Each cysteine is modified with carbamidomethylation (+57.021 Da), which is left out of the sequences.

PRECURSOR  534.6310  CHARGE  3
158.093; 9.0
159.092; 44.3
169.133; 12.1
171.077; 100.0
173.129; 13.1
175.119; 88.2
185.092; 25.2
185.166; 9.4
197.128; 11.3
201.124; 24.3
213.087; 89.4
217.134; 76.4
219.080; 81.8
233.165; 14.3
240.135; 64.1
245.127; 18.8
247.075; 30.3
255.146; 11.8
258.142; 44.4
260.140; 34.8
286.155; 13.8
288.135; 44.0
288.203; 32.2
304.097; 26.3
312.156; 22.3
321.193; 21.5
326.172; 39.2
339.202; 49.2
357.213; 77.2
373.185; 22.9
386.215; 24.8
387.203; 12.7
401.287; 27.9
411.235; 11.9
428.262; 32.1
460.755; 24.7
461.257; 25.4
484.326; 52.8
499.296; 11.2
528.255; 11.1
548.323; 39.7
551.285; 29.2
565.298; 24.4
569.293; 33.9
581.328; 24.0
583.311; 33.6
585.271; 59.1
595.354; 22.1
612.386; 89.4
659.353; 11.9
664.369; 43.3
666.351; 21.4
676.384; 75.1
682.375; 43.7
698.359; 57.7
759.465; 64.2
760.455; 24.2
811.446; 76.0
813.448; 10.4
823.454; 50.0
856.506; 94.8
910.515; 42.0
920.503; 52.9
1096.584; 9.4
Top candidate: EKVPDIPFQM[Oxidation]LLR [99%]
Modifications: oxidation on M10
Molecular formula: C73H120N18O20S
Calculated mass: 1600.8647 Da
Mass error: +4.0 ppm
Matched intensity: 47%
Cleavages seen: 10 of 12
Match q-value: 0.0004
From protein: Pyruvate carboxylase (THAPSDRAFT_269908, B8CE42)
Neutral mass: 1600.871 Da
Order not shown by the fragments: E1-K2, P4-D5
Fragment assignments: {"y7-CH4SO": 856.506, "y5-CH4SO": 612.386, "y1": 175.119, "b3": 357.213, "y5": 676.384, "b2-H2O": 240.135, "y7": 920.503, "y4-CH4SO": 484.326, "y6": 823.454, "b3-H2O": 339.202, "b2": 258.142, "b6": 682.375, "b6-H2O": 664.369, "y4": 548.323, "internal-PDI": 326.172, "b5": 569.293, "y2": 288.203, "b5-H2O": 551.285, "y3": 401.287, "y7++ M+1": 461.257, "y7++": 460.755, "internal-PFQ": 373.185, "internal-VPD": 312.156, "y5-NH3": 659.353, "y1-NH3": 158.093}

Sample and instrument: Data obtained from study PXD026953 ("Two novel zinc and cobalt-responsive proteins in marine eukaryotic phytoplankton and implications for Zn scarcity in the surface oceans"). The sample: organism: Thalassiosira pseudonana; strain: CCMP1335; material: whole cells; treatment: cobalt added (no zinc); time: log phase; medium: EDTA-buffered trace metal seawater medium. Proteins were digested with trypsin. Tandem mass spectra were obtained on Q Exactive.